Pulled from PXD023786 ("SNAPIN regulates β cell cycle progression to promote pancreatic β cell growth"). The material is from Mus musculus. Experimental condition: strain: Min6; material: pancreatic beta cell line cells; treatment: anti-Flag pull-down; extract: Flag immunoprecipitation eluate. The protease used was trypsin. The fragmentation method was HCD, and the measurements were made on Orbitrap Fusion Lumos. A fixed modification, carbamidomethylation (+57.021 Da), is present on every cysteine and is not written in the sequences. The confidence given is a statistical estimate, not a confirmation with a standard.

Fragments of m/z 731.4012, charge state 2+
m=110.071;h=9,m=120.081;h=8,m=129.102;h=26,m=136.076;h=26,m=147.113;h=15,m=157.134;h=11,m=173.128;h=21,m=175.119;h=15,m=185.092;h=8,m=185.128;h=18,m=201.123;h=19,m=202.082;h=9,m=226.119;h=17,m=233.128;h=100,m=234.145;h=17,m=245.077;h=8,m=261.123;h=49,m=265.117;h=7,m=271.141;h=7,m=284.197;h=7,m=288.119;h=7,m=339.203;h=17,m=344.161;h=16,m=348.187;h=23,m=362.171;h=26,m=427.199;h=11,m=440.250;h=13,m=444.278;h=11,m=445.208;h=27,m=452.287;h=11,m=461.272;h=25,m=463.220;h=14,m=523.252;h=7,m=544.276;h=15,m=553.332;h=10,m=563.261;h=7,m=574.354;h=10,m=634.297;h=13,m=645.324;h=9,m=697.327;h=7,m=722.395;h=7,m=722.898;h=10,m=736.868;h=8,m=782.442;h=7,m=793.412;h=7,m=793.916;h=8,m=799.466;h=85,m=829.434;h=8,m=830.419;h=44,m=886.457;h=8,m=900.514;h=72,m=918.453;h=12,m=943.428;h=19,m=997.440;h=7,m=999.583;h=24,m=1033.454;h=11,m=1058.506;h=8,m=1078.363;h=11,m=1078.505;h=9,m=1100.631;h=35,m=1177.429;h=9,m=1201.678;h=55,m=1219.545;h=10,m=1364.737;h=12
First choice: PYTTVTPQIINSK
Chance of being right: 99%
Close rivals: none
Molecular formula: C66H108N16O21; Precursor mass error: +0.2 ppm; Bond coverage: 11 of 12; Source protein: Alpha-actinin-4 (Actn4, P57780); Order taken from the database: P7-Q8
Matched peaks:
147.113 y1+ +K
234.145 y2+ +S
348.187 y3+ +N
461.272 y4+ +I
574.354 y5+ +I
799.466 y7+ +PQ
900.514 y8+ +T
999.583 y9+ +V
1100.631 y10+ +T
1201.678 y11+ +T
1364.737 y12+ +Y
261.123 b2+ +PY
362.171 b3+ +T
463.220 b4+ +T
129.102 y1-H2O+
782.442 y7-NH3+
344.161 b3-H2O+
445.208 b4-H2O+
544.276 b5-H2O+
645.324 b6-H2O+
233.128 a2+
722.395 prec-H2O++
173.128 int TV-CO
201.123 int TV
202.082 int NS
226.119 int PQ
265.117 int YT
339.203 int PQI
440.250 int TPQI
452.287 int PQII
136.076 immonium Y
722.898 prec-H2O++ isotope